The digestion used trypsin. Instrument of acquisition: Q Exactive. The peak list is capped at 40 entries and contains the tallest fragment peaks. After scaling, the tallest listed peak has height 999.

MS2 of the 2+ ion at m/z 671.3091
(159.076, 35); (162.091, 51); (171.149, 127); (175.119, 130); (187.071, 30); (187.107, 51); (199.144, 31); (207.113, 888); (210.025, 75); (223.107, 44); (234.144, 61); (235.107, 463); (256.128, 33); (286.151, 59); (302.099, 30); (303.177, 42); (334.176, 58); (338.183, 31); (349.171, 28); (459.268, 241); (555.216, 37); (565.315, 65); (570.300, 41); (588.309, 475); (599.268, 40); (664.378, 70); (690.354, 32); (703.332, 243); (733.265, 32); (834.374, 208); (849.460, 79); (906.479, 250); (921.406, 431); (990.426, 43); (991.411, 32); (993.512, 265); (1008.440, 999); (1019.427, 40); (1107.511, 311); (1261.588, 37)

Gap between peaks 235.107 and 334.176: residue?
A residue mass of 99.068, that of valine (V), matches the observed gap of 99.069.

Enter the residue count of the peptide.
Residue count: 12.

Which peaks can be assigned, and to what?
175.119: y1 +R
303.177: y2 +Q
459.268: y4 +GV
588.309: y5 +E
703.332: y6 +D
834.374: y7 +M
921.406: y8 +S
1008.440: y9 +S
1107.511: y10 +V
235.107: b2 +SF
334.176: b3 +V
286.151: y2-NH3
570.300: y5-H2O
990.426: y9-H2O
991.411: y9-NH3
207.113: a2
159.076: internal EG-CO
187.071: internal EG
187.107: internal VS
302.099: internal DEG

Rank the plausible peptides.
SFVSSMDEGVQR (confidence 0.99)